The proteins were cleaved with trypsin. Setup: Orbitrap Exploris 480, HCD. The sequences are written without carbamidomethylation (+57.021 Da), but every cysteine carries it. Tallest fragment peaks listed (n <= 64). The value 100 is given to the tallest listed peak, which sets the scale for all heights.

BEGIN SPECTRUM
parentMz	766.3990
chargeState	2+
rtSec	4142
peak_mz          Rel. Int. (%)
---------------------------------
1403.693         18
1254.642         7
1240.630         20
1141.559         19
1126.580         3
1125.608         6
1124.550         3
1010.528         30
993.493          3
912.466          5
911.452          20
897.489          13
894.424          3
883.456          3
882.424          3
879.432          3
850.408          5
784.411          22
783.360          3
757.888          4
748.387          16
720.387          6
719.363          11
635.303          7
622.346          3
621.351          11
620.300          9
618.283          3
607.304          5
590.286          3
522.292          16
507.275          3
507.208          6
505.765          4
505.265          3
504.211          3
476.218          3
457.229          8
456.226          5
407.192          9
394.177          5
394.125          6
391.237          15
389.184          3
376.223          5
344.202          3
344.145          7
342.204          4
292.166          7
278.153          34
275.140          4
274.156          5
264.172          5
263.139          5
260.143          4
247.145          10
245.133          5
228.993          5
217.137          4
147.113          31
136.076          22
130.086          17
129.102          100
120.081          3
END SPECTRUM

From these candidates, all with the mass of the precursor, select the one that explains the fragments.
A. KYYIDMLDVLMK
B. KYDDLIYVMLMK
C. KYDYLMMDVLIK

B - KYDDLIYVMLMK. Number of matched b and y ions: 8 for A, 19 for B and 6 for C.

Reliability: 0.99
Peak assignments:
m/z 147.11: y1
m/z 278.15: y2
m/z 391.24: y3
m/z 621.35: y5
m/z 784.41: y6
m/z 897.49: y7
m/z 1125.61: y9
m/z 1240.63: y10
m/z 1403.69: y11
m/z 292.17: b2
m/z 407.19: b3
m/z 635.30: b5
m/z 748.39: b6
m/z 911.45: b7
m/z 456.23: b7^2
m/z 1010.53: b8
m/z 505.77: b8^2
m/z 1141.56: b9
m/z 1254.64: b10
m/z 129.10: y1-18
m/z 130.09: y1-17
m/z 260.14: y2-18
m/z 274.16: b2-18
m/z 275.14: b2-17
m/z 389.18: b3-18
m/z 504.21: b4-18
m/z 618.28: b5-17
m/z 894.42: b7-17
m/z 993.49: b8-17
m/z 264.17: a2
m/z 607.30: a5
m/z 883.46: a7
m/z 757.89: precursor-17^2
m/z 217.14: int. ML-28
m/z 245.13: int. ML
m/z 263.14: int. YV
m/z 342.20: int. DLI
m/z 344.15: int. DDL
m/z 344.20: int. VML
m/z 376.22: int. IYV
m/z 394.13: int. YDD
m/z 394.18: int. YVM
m/z 457.23: int. DDLI
m/z 505.27: int. DLIY
m/z 507.21: int. YDDL
m/z 136.08: Y immonium